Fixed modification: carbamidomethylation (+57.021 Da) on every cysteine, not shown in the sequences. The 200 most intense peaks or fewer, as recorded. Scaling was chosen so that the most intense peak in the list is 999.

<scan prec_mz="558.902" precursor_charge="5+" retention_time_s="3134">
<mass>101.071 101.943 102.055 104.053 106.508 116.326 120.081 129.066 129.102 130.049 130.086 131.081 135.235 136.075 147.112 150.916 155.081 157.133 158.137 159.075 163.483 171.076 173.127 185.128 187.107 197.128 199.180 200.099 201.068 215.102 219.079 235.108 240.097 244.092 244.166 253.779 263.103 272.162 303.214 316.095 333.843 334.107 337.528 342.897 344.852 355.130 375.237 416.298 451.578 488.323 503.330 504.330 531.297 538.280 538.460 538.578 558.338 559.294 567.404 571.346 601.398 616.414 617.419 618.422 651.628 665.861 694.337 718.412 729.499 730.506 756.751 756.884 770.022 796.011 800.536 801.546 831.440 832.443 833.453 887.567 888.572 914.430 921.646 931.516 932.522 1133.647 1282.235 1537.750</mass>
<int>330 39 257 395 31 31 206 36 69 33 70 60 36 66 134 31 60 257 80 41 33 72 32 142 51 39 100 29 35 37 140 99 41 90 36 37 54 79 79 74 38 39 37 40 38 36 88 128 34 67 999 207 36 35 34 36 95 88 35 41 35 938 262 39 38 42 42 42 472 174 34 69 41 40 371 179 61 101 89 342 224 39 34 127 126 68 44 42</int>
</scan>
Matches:
1. QAEFGRREIEIAEQDMSALISLRK | probable, 90%
Chemical formula: C119H200N36O39S; Theoretical neutral mass: 2789.4494 Da; Share of listed intensity explained: 70%; Precursor neutral mass: 2789.474 Da
Peak assignments:
a1: 101.071
Imm-E: 102.055
Imm-M: 104.053
Imm-F: 120.081
y1-H2O: 129.102
y1-NH3: 130.086
int SA-CO: 131.081
y1: 147.112
int IA-CO: 157.133
int IA-CO 13C: 158.137
int SA: 159.075
int IA: 185.128
int MS-H2O: 201.068
int MS: 219.079
int QD: 244.092
int SAL: 272.162
y2: 303.214
int DMS-H2O: 316.095
int DMS: 334.107
y3: 416.298
y4: 503.330
y4 13C: 504.330
y5: 616.414
y5 13C: 617.419
y5 13C2: 618.422
y6: 729.499
y6 13C: 730.506
y7: 800.536
y7 13C: 801.546
y8: 887.567
y8 13C: 888.572

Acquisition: Sample: Homo sapiens. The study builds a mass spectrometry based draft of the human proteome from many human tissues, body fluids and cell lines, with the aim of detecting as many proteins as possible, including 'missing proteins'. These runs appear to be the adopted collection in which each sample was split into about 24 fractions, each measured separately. The enzyme used for digestion was trypsin. The experiment used HCD for fragmentation.